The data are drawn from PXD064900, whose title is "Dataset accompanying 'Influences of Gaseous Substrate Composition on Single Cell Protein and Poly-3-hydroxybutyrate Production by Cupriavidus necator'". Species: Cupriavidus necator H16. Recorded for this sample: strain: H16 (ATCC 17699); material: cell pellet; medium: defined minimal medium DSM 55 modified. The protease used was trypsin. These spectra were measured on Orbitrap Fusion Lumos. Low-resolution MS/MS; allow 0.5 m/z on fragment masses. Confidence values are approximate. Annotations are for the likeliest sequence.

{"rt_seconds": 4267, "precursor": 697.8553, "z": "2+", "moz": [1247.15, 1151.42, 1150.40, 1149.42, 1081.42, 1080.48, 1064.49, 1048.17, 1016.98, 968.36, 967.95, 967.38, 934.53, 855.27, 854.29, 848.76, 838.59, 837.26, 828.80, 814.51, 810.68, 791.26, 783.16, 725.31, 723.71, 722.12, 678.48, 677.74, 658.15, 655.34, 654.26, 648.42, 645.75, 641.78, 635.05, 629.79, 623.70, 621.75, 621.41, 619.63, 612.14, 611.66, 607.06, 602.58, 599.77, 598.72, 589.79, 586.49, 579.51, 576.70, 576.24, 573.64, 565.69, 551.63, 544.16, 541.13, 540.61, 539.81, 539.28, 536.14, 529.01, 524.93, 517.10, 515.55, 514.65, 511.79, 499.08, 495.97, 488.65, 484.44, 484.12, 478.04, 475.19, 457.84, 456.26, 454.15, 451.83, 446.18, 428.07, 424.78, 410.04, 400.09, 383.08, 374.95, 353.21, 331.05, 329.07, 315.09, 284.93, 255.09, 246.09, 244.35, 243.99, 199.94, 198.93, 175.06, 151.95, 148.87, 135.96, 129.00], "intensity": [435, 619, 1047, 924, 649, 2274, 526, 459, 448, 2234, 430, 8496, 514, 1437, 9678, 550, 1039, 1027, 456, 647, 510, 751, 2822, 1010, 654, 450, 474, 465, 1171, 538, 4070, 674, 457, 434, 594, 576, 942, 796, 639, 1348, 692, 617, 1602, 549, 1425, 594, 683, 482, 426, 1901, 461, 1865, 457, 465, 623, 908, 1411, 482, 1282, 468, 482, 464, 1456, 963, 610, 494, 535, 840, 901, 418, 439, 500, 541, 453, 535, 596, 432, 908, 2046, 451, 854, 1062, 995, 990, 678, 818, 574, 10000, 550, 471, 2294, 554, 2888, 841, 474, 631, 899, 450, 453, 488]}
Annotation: y(1) +R at 175.06, y(2) +A at 246.09, y(4) +AE at 446.18, y(5) +A at 517.10, y(6) +H at 654.26, y(7) +E at 783.16, y(8) +A at 854.29, y(9) +L at 967.38, y(9)(2+) at 484.12, y(10) +I at 1080.48, y(10)(2+) at 540.61, y(11)(2+) +A at 576.70, b(3) +DGA at 243.99, b(4) +A at 315.09, b(5) +I at 428.07, b(6) +L at 541.13, b(7) +A at 612.14, b(12) at 1149.42, y(5)-H2O at 499.08, y(7)-H2O(2+) at 383.08, y(8)-NH3 at 837.26, b(5)-H2O at 410.04, a(5) at 400.09, y(6)+i at 655.34, y(8)+i at 855.27, y(10)+i at 1081.42
Peptide: DGAAILAEHAAEAR - 99%
Calculated mass: 1393.6950 Da
Precursor error: +0.8 ppm
Matched intensity: 55%
Cleavages seen: 10 of 13
Protein: Cyclic nucleotide-binding domain-containing protein (hoxI, Q79IN9)
Protein positions: 25-38
Species: Cupriavidus necator
Neutral mass: 1393.696 Da